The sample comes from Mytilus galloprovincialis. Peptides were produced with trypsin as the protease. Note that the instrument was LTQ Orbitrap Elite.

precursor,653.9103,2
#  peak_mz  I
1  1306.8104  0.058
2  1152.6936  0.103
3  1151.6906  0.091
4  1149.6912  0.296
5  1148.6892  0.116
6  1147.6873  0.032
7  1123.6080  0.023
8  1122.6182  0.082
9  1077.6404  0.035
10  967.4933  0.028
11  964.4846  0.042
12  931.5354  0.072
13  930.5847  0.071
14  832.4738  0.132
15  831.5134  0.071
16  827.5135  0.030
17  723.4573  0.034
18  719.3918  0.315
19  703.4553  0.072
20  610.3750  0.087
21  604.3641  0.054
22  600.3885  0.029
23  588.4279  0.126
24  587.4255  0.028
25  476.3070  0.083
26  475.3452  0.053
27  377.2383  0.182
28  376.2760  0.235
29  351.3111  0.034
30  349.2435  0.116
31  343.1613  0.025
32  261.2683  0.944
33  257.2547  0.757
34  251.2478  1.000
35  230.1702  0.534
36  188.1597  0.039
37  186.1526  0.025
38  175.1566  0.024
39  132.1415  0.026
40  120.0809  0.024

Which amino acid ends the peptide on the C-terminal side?
That is lysine (K).

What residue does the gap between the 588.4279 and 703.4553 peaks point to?
The gap comes to 115.0274. The residue that fits is aspartate (D), residue mass 115.0269.

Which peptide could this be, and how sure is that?
[TMT6plex]-FVQDLVK[TMT6plex] (99%)

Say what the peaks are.
mz,ion
376.2760,y_1
475.3452,y_2
588.4279,y_3
703.4553,y_4
831.5134,y_5
930.5847,y_6
377.2383,b_1
476.3070,b_2
604.3641,b_3
719.3918,b_4
832.4738,b_5
349.2435,a_1
1306.8104,precursor
343.1613,internal-VQD
120.0809,F immonium
230.1702,intact tag